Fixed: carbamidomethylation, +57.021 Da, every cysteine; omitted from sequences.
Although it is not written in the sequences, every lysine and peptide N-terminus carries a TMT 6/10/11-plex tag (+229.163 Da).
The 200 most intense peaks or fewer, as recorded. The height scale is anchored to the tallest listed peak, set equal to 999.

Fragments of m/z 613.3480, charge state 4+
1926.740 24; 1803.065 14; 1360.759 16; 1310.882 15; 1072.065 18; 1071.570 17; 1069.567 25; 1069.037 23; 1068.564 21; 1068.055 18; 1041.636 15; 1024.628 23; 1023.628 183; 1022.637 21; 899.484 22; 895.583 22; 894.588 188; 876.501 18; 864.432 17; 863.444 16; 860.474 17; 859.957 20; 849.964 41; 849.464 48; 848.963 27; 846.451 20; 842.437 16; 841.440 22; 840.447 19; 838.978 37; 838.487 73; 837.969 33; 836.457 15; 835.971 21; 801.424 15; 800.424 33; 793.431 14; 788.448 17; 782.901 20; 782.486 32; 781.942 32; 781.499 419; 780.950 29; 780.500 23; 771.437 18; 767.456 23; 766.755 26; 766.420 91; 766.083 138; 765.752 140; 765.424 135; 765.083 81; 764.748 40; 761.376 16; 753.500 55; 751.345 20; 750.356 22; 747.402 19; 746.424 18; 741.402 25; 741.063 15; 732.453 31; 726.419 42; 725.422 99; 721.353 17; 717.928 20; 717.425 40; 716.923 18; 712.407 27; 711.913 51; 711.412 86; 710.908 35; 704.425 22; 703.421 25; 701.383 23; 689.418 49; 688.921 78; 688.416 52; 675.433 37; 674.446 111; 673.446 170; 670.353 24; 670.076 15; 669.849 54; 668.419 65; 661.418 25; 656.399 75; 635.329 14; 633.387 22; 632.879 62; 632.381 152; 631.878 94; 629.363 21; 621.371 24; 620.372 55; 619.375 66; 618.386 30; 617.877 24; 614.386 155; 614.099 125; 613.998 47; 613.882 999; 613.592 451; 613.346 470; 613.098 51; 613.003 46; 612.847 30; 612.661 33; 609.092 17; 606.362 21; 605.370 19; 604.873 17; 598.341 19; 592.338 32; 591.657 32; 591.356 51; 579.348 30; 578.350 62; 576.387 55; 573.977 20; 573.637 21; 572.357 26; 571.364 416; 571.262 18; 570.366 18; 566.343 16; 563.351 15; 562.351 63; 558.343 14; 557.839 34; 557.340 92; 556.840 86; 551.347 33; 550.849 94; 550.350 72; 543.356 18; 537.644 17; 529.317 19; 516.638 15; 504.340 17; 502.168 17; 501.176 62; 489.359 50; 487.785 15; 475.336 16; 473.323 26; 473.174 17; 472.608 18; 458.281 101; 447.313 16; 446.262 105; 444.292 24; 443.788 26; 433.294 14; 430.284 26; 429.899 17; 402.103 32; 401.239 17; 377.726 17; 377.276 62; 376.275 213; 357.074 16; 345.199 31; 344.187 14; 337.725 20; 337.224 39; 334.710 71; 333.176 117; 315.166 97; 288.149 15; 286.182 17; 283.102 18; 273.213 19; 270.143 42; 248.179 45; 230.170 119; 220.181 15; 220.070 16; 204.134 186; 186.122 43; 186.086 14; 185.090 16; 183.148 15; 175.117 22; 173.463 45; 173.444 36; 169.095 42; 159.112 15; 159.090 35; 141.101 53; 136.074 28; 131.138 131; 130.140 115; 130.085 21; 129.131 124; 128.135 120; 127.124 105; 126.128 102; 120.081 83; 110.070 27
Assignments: 376.28 [y1 +K], 562.35 [y2 +W], 619.38 [y3 +G], 732.45 [y4 +I], 669.85 [y9²⁺], 782.90 [y11²⁺ +PE], 529.32 [b3 +GIE], 443.79 [b4²⁺ +K], 556.84 [b6²⁺ +PE], 605.37 [b7²⁺ +P], 710.91 [b9²⁺ +PN], 859.96 [b11²⁺ +FE[Cation:Na]], 609.09 [prec-NH3⁴⁺], 613.35 [prec⁴⁺], 120.08 [immonium F], 159.09 [immonium W], 230.17 [intact tag], 126.13 [reporter], 127.12 [reporter], 128.14 [reporter], 129.13 [reporter], 130.14 [reporter], 131.14 [reporter], 377.28 [y1 iso1], 444.29 [b4²⁺ iso1], 557.34 [b6²⁺ iso1], 557.84 [b6²⁺ iso2], 558.34 [b6²⁺ iso3], 563.35 [y2 iso1], 613.59 [prec⁴⁺ iso1], 670.35 [y9²⁺ iso1]
Top hit: GIEKPEPPNFEIGWK with a sodium ion in place of a proton (+21.982 Da); the site is not settled
Estimated confidence: uncertain, 40%
Observed mass: 2449.363 Da

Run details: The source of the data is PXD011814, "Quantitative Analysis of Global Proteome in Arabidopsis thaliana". Sample species: Arabidopsis thaliana. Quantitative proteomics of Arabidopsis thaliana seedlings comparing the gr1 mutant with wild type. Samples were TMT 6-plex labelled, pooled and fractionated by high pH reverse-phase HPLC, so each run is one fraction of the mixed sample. Conditions of this sample: material: seedling. The enzyme used for digestion was trypsin. The mass spectrometer used was Q Exactive, with HCD as the fragmentation method.